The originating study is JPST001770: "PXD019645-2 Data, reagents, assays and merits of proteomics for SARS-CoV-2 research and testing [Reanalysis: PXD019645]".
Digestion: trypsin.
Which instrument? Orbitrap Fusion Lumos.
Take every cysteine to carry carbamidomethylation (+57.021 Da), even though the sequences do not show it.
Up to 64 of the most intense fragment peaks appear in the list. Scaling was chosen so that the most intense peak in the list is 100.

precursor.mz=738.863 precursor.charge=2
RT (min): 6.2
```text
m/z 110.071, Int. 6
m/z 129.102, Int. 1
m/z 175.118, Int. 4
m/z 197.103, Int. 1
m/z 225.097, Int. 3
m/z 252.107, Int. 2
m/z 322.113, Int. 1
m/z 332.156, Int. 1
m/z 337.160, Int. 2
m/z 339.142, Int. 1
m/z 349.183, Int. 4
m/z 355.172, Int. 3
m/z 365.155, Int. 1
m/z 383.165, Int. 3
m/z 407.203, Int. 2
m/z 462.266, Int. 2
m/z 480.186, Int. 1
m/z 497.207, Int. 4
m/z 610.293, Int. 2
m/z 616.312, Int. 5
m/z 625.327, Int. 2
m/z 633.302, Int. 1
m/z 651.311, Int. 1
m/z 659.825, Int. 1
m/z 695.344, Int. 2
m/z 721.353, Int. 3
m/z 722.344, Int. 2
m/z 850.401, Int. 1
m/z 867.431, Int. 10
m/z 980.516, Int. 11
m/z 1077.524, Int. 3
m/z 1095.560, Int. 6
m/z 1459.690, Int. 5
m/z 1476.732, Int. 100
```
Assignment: ASSHNLQNYISSR
Confidence: 99%
Mods: none | Formula: C61H97N21O22 | Theoretical neutral mass: 1475.7117 Da | Share of listed intensity explained: 36% | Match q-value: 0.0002 | Neutral mass: 1475.711 Da | Residues the ladder does not order: A1-S2, Q7-N8
Peak identities: immonium H = 110.071, y1 = 175.118, y3-NH3 = 332.156, internal SHN = 339.142, y3 = 349.183, a4 = 355.172, b4-H2O = 365.155, b4 = 383.165, y4 = 462.266, b5-NH3 = 480.186, b5 = 497.207, b6 = 610.293, y10²⁺ = 616.312, y5 = 625.327, y11-NH3²⁺ = 651.311, y11²⁺ = 659.825, y6-H2O = 721.353, y6-NH3 = 722.344, y7-NH3 = 850.401, y7 = 867.431, y8 = 980.516, y9-NH3 = 1077.524